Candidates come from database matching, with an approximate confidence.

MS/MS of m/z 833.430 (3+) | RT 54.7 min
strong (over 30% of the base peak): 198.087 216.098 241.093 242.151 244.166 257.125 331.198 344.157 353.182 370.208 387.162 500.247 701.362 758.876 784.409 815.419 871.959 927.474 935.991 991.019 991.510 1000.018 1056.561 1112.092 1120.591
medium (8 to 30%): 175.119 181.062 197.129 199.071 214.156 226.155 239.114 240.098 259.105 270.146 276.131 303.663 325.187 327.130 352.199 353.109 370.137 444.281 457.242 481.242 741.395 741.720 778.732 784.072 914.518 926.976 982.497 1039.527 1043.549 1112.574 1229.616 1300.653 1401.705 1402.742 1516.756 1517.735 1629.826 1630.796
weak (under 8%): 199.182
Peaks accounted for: 214.16: int. QL-CO, 226.16: y2-H2O, 241.09: b2-H2O, 242.15: int. QL, 244.17: y2, 257.13: int. QQ, 259.11: b2, 331.20: y3, 370.14: b3-NH3, 370.21: int. QQL, 387.16: b3, 444.28: y4, 500.25: b4, 701.36: y12++, 758.88: y13++, 815.42: y14++, 871.96: y15++, 914.52: y8, 926.98: y16-H2O++, 927.47: y16-NH3++, 935.99: y16++, 991.02: y17-H2O++, 991.51: y17-NH3++, 1000.02: y17++, 1043.55: y9, 1056.56: y18++, 1120.59: y19++, 1229.62: y10, 1300.65: y11, 1401.71: y12, 1516.76: y13, 1629.83: y14
Matches:
1. [Carbamyl]-SQQLQQIIDTAWENRAELSPK (0.75)
Precursor neutral mass: 2497.268 Da

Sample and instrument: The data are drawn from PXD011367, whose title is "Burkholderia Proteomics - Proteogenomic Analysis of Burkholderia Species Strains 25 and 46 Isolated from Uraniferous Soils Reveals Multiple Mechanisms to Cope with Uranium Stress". The specimen is from Burkholderia sp. H5.7(2011). Peptides were produced with trypsin as the protease. Source instrument: Q Exactive.